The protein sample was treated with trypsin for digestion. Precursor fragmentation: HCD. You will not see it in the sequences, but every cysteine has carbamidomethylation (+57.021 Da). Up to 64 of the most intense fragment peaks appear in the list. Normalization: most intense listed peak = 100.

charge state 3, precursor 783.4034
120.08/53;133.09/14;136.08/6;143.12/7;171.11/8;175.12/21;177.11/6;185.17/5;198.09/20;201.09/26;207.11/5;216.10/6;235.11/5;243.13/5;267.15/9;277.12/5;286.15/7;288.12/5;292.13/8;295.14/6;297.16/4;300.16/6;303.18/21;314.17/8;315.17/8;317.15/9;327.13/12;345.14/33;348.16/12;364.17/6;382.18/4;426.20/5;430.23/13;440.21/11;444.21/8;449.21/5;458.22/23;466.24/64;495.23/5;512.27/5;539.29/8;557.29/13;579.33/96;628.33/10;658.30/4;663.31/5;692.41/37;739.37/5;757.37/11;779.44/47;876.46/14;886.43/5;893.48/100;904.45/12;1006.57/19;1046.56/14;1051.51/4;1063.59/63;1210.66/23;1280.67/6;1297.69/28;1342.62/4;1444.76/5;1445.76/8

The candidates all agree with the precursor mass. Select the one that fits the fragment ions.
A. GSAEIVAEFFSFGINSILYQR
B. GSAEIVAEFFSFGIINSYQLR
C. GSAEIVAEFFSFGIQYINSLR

It's A: GSAEIVAEFFSFGINSILYQR.

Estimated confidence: 0.99
Fragment matches: 175.12 (y1 +R), 303.18 (y2 +Q), 466.24 (y3 +Y), 579.33 (y4 +L), 692.41 (y5 +I), 779.44 (y6 +S), 893.48 (y7 +N), 1006.57 (y8 +I), 1063.59 (y9 +G), 1210.66 (y10 +F), 1297.69 (y11 +S), 1444.76 (y12 +F), 216.10 (b3 +GSA), 345.14 (b4 +E), 458.22 (b5 +I), 557.29 (b6 +V), 628.33 (b7 +A), 757.37 (b8 +E), 904.45 (b9 +F), 1051.51 (b10 +F), 1342.62 (b13 +SFG), 286.15 (y2-17), 449.21 (y3-17), 876.46 (y7-17), 1046.56 (y9-17), 1280.67 (y11-17), 198.09 (b3-18), 327.13 (b4-18), 440.21 (b5-18), 539.29 (b6-18), 739.37 (b8-18), 886.43 (b9-18), 317.15 (a4), 430.23 (a5), 143.12 (int. VA-28), 171.11 (int. VA), 201.09 (int. AE), 207.11 (int. FS-28), 235.11 (int. FS), 243.13 (int. EI), 267.15 (int. FF-28), 277.12 (int. EF), 288.12 (int. SAE), 292.13 (int. YQ), 295.14 (int. FF), 297.16 (int. INS-18), 300.16 (int. VAE), 314.17 (int. AEI), 315.17 (int. INS), 348.16 (int. AEF), 364.17 (int. FFS-18), 382.18 (int. FFS), 495.23 (int. AEFF), 120.08 (imm. F), 136.08 (imm. Y), 1445.76 (y12 iso1)